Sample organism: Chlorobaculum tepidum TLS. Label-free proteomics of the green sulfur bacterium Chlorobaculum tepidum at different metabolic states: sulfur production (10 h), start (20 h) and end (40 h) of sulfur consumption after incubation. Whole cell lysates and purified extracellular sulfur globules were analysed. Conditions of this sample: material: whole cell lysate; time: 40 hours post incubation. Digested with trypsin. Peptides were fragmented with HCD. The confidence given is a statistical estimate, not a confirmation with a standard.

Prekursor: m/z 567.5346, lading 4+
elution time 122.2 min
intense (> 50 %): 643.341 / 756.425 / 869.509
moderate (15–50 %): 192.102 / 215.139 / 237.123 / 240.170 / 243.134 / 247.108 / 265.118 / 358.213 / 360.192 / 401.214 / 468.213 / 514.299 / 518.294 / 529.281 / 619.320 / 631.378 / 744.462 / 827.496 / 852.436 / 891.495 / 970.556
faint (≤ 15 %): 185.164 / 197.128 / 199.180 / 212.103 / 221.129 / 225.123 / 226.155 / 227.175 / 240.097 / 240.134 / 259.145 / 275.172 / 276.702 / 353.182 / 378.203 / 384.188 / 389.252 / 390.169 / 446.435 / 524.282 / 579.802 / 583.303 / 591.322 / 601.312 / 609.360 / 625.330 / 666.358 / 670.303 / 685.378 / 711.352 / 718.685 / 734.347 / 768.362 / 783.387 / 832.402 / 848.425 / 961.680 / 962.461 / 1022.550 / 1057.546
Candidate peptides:
1. IDRFSLDDFTPKDEAEIQK [90%]
Modifications: none; Formula: C100H155N25O35; Explained intensity: 12%; Bond coverage: 8 of 18; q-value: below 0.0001; Species: Chlorobaculum tepidum; Stretches of unproven order: D2-S5, P11-K12, D13-I17, Q18-K19
Ions assigned: 275.17 -> y2; 832.40 -> y7; 1057.55 -> y9; 529.28 -> y9^2; 579.80 -> y10^2; 768.36 -> y13^2; 718.69 -> y18^3; 619.32 -> b5; 962.46 -> b8; 601.31 -> b5-H2O; 591.32 -> a5
Apparently also in the isolation window: YTLLELPER/2 at m/z 567.31, with 265.12 -> b2; 378.20 -> b3; 401.21 -> y3; 514.30 -> y4; 643.34 -> y5; 756.43 -> y6; 869.51 -> y7; 970.56 -> y8